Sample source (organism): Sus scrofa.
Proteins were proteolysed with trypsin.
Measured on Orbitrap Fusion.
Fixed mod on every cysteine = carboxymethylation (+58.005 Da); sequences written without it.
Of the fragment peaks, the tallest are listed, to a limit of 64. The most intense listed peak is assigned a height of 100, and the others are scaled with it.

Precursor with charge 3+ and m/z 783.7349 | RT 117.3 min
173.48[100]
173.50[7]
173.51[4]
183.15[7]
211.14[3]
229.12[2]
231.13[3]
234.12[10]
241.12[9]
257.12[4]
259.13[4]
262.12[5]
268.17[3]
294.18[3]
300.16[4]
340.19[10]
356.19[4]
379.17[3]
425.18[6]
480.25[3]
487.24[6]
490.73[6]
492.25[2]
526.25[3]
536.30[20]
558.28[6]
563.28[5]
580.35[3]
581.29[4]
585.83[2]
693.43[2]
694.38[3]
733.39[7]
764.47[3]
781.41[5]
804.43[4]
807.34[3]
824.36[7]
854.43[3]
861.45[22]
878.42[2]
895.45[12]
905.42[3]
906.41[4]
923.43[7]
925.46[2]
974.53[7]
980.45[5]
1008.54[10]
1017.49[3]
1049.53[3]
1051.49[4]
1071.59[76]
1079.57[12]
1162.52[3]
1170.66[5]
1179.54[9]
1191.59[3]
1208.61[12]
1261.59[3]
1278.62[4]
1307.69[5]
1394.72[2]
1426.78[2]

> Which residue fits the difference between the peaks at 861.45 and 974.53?
A residue mass of 113.08, that of leucine or isoleucine (L/I), matches the observed gap of 113.08.

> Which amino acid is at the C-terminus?
Lysine [K].

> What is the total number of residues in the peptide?
Length: 24 residues.

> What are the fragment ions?
183.15 int PL-CO | 211.14 int PL | 234.12 a2 | 257.12 int GAQ | 262.12 b2 | 268.17 int PLG | 356.19 int VGAQ | 379.17 y3 | 425.18 b3 | 492.25 y4 | 536.30 y11²⁺ | 563.28 y5 | 585.83 y12²⁺ | 733.39 y7 | 804.43 y8 | 807.34 b8-NH3 | 824.36 b8 | 861.45 y9 | 905.42 b9-H2O | 906.41 b9-NH3 | 923.43 b9 | 974.53 y10 | 980.45 b10 | 1051.49 b11 | 1071.59 y11 | 1162.52 b12-NH3 | 1170.66 y12 | 1179.54 b12 | 1261.59 b13-NH3 | 1278.62 b13 | 1426.78 y15

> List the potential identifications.
NFYGGN[Deamidated]GIVGAQVPLGAGIALACK
Probability: 95%